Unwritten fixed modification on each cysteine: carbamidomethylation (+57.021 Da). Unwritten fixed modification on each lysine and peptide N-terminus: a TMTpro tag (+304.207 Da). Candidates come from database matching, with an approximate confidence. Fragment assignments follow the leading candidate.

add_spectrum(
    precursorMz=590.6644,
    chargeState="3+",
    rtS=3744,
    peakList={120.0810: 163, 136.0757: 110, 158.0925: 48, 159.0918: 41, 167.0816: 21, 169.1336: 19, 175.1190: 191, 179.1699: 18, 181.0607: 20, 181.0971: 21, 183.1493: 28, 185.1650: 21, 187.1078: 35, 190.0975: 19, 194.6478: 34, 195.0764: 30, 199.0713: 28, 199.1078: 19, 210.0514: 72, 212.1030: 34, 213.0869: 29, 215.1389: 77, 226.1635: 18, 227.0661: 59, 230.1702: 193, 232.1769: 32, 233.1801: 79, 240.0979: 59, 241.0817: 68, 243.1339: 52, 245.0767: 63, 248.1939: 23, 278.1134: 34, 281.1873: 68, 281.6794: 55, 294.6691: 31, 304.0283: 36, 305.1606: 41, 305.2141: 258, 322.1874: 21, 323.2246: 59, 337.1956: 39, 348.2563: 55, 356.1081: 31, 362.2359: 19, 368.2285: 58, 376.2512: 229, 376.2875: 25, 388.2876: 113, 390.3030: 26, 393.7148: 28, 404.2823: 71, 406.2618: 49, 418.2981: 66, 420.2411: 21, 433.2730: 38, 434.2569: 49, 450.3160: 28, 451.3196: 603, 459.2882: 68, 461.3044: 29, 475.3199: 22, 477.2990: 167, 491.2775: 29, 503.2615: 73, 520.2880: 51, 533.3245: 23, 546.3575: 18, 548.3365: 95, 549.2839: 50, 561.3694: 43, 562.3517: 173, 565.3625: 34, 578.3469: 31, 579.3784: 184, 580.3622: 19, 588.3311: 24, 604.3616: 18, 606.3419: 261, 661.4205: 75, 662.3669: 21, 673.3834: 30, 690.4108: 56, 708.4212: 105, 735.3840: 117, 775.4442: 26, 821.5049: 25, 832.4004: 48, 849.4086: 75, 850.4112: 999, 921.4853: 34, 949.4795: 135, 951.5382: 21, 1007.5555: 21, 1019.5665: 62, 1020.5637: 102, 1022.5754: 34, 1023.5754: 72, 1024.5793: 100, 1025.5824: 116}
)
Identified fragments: 451.32 [y_1 +K], 226.16 [y_1 2+], 579.38 [y_2 +Q], 708.42 [y_3 +E], 821.50 [y_4 +L], 376.25 [b_1 +A], 477.30 [b_2 +T], 606.34 [b_3 +E], 735.38 [b_4 +E], 850.41 [b_5 +D], 949.48 [b_6 +V], 561.37 [y_2-H2O], 562.35 [y_2-NH3], 281.68 [y_2-NH3 2+], 690.41 [y_3-H2O], 459.29 [b_2-H2O], 588.33 [b_3-H2O], 832.40 [b_5-H2O], 348.26 [a_1], 578.35 [a_3], 921.49 [a_6], 215.14 [int LE-CO], 227.07 [int ED-H2O], 243.13 [int LE], 245.08 [int ED], 305.21 [tag ion]
Peptide call: ATEEDVLEQK
Est. probability: 0.99
Lower-ranked matches: none
Modifications: only the fixed ones | Stretches of unproven order: none

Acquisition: Sampled organism(s): Rattus norvegicus. The protein sample was treated with trypsin for digestion. These are HCD spectra acquired on Q Exactive HF.